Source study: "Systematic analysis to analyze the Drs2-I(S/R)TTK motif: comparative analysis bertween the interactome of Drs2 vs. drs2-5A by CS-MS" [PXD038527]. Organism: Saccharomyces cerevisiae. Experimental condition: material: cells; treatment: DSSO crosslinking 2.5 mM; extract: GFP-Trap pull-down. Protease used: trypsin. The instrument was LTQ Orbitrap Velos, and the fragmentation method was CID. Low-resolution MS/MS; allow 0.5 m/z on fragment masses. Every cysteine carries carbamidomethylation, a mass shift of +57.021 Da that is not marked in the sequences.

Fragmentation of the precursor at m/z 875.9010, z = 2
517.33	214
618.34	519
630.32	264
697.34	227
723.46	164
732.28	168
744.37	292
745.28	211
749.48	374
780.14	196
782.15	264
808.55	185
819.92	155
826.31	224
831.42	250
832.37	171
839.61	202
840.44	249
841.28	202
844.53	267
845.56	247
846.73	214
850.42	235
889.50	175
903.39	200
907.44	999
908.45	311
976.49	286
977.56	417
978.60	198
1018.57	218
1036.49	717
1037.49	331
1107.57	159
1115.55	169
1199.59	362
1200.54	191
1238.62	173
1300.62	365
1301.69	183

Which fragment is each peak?
517.33 y4, 618.34 y5, 749.48 y6, 850.42 y7, 907.44 y8, 1036.49 y9, 1199.59 y10, 1300.62 y11, 844.53 b7, 889.50 y8-H2O, 697.34 b6-H2O, 826.31 b7-H2O, 1115.55 b10-H2O, 732.28 y12++ or y6-NH3, 908.45 y8 13C, 1037.49 y9 13C, 1200.54 y10 13C, 1301.69 y11 13C

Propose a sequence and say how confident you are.
SSLYTYEGTMTLNDR - 99%

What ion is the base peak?
The ion at m/z 907.44 is y8, corresponding to the last 8 residues (GTMTLNDR), charge 1+.

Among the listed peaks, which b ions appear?
b7.